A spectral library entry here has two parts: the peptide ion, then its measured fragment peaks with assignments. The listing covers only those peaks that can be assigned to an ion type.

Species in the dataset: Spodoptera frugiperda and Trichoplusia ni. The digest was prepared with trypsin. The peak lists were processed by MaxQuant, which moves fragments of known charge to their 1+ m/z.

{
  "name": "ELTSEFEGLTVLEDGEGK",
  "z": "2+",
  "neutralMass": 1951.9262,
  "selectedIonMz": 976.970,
  "moz": [120.081, 129.102, 130.086, 147.113, 171.076, 186.124, 187.108, 189.087, 199.072, 201.124, 204.135, 215.139, 217.082, 225.124, 243.134, 277.119, 326.171, 334.139, 344.182, 390.199, 413.202, 505.226, 542.243, 634.266, 747.351, 846.419, 947.471, 1117.575, 1246.611, 1393.690],
  "height": [287, 295, 155, 217, 284, 999, 401, 191, 273, 177, 443, 953, 280, 230, 486, 311, 441, 154, 208, 720, 184, 691, 183, 520, 826, 312, 789, 862, 208, 547],
  "annotation": ["imm(F)", "y(1)-H2O", "y(1)-NH3", "y(1)", "int. TS-H2O", "y(2)-H2O", "y(2)-NH3", "int. TS", "int. SE-H2O", "int. TV", "y(2)", "a(2)", "int. SE", "b(2)-H2O", "b(2)", "int. EF", "b(3)-H2O", "int. FEG", "b(3)", "y(4)", "b(4)-H2O", "y(5)", "b(5)-H2O", "y(6)", "y(7)", "y(8)", "y(9)", "y(11)", "y(12)", "y(13)"]
}
How sure: 99%

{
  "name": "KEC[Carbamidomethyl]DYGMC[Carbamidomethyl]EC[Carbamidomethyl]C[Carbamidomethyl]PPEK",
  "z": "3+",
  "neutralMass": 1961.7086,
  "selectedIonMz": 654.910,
  "moz": [129.102, 130.086, 133.043, 136.076, 147.113, 227.102, 240.134, 258.091, 258.145, 262.086, 272.069, 276.156, 290.080, 324.156, 373.207, 450.109, 452.251, 470.261, 533.203, 630.292, 735.273, 753.286, 790.321, 884.326, 901.354, 919.365],
  "height": [245, 114, 609, 270, 218, 58, 56, 48, 114, 83, 59, 56, 142, 118, 253, 49, 115, 999, 134, 203, 83, 360, 298, 224, 108, 245],
  "annotation": ["y(1)-H2O", "y(1)-NH3", "imm(C(cam))", "imm(Y)", "y(1)", "int. PE", "b(2)-H2O", "int. C[Carbamidomethyl]P", "b(2)", "int. EC[Carbamidomethyl]-CO", "int. EC[Carbamidomethyl]-H2O", "y(2)", "int. EC[Carbamidomethyl]", "int. PPE", "y(3)", "int. C[Carbamidomethyl]EC[Carbamidomethyl]", "y(4)-H2O", "y(4)", "b(4)", "y(5)", "b(6)-H2O", "b(6)", "y(6)", "b(7)", "y(7)-H2O", "y(7)"]
}
How sure: 99%

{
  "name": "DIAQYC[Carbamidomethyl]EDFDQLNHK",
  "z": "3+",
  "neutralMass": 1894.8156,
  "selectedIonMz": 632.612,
  "moz": [110.072, 120.081, 129.102, 130.086, 133.043, 136.076, 147.113, 185.129, 200.103, 201.123, 229.118, 242.150, 252.109, 262.086, 266.161, 284.172, 290.080, 300.158, 324.101, 363.166, 381.188, 398.215, 405.108, 511.302, 622.332, 639.358, 737.358, 754.384, 884.432, 901.452, 999.451, 1016.476, 1127.516, 1128.505, 1145.524, 1288.529, 1305.552, 1468.618, 1579.654],
  "height": [106, 142, 71, 36, 69, 188, 66, 23, 209, 999, 202, 20, 36, 23, 41, 80, 41, 26, 56, 34, 31, 70, 50, 39, 43, 48, 24, 62, 20, 79, 17, 82, 33, 20, 77, 45, 96, 67, 25],
  "annotation": ["imm(H)", "imm(F)", "y(1)-H2O", "y(1)-NH3", "imm(C(cam))", "imm(Y)", "y(1)", "int. IA", "int. AQ", "a(2)", "b(2)", "int. QL", "int. NH", "int. C[Carbamidomethyl]E-CO", "y(2)-H2O", "y(2)", "int. C[Carbamidomethyl]E", "b(3)", "int. YC[Carbamidomethyl]", "int. AQY", "y(3)-NH3", "y(3)", "int. C[Carbamidomethyl]ED", "y(4)", "y(5)-NH3", "y(5)", "y(6)-NH3", "y(6)", "y(7)-NH3", "y(7)", "y(8)-NH3", "y(8)", "y(9)-H2O", "y(9)-NH3", "y(9)", "y(10)-NH3", "y(10)", "y(11)", "y(12)-NH3"]
}
How sure: 99%

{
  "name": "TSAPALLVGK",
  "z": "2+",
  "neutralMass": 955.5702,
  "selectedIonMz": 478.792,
  "moz": [129.102, 130.086, 147.113, 161.092, 171.076, 186.123, 187.108, 189.087, 204.134, 242.114, 282.182, 303.203, 395.266, 416.287, 494.335, 529.371, 600.408, 697.461, 768.500],
  "height": [529, 331, 456, 345, 999, 75, 92, 238, 230, 290, 459, 241, 359, 154, 109, 153, 196, 954, 93],
  "annotation": ["y(1)-H2O", "y(1)-NH3", "y(1)", "a(2)", "b(2)-H2O", "y(2)-H2O", "y(2)-NH3", "b(2)", "y(2)", "b(3)-H2O", "int. PAL", "y(3)", "int. PALL", "y(4)", "int. PALLV", "y(5)", "y(6)", "y(7)", "y(8)"]
}
How sure: 99%

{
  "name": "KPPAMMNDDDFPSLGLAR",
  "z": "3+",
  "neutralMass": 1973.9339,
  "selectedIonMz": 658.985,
  "moz": [120.081, 157.097, 158.092, 167.081, 169.097, 171.113, 175.119, 185.092, 201.123, 226.155, 230.077, 231.061, 242.150, 246.156, 266.150, 300.136, 394.246, 397.191, 416.262, 525.287, 528.230, 529.346, 598.363, 616.378, 656.326, 695.422, 696.410, 713.430, 770.366, 860.500, 885.398, 975.525, 1000.416, 1098.427, 1115.448, 1262.517],
  "height": [713, 61, 22, 55, 30, 22, 160, 88, 46, 69, 41, 25, 22, 28, 32, 24, 23, 45, 222, 59, 38, 154, 25, 347, 45, 57, 38, 999, 25, 74, 32, 23, 33, 22, 204, 50],
  "annotation": ["imm(F)", "int. PS-CO", "y(1)-NH3", "int. PS-H2O", "int. PA", "int. LG", "y(1)", "int. PS", "int. SL", "b(2)", "int. ND", "int. DD", "int. GLA", "y(2)", "int. PPA", "int. PAM", "b(4)", "int. PPAM", "y(4)", "b(5)", "int. PPAMM", "y(5)", "y(6)-H2O", "y(6)", "b(6)", "y(7)-H2O", "y(7)-NH3", "y(7)", "b(7)", "y(8)", "b(8)", "y(9)", "b(9)", "b(10)-NH3", "b(10)", "b(11)"]
}
How sure: 99%

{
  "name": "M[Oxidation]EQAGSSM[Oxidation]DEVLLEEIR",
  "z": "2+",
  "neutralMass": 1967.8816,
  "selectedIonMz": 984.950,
  "moz": [129.066, 158.092, 172.108, 175.119, 200.102, 213.087, 230.113, 240.097, 249.090, 258.110, 259.073, 277.085, 288.202, 341.145, 387.133, 388.117, 405.143, 412.182, 417.246, 476.181, 546.287, 659.373, 772.457, 871.525, 1000.567, 1115.597, 1198.633, 1262.640, 1285.660, 1349.667, 1372.694, 1429.714, 1436.695, 1493.716, 1500.750, 1564.743],
  "height": [78, 78, 72, 604, 159, 115, 73, 126, 222, 88, 200, 470, 591, 400, 117, 77, 909, 134, 406, 187, 520, 620, 702, 341, 421, 362, 239, 78, 530, 126, 325, 999, 157, 407, 673, 308],
  "annotation": ["int. AG", "y(1)-NH3", "int. QA-CO", "y(1)", "int. QA", "b(2)-CH4SO", "int. EQ-CO", "int. EQ-H2O", "a(2)", "int. EQ", "b(2)-H2O", "b(2)", "y(2)", "b(3)-CH4SO", "b(3)-H2O", "b(3)-NH3", "b(3)", "b(4)-CH4SO", "y(3)", "b(4)", "y(4)", "y(5)", "y(6)", "y(7)", "y(8)", "y(9)", "y(10)-CH4SO", "y(10)", "y(11)-CH4SO", "y(11)", "y(12)-CH4SO", "y(13)-CH4SO", "y(12)", "y(13)", "y(14)-CH4SO", "y(14)"]
}
How sure: 99%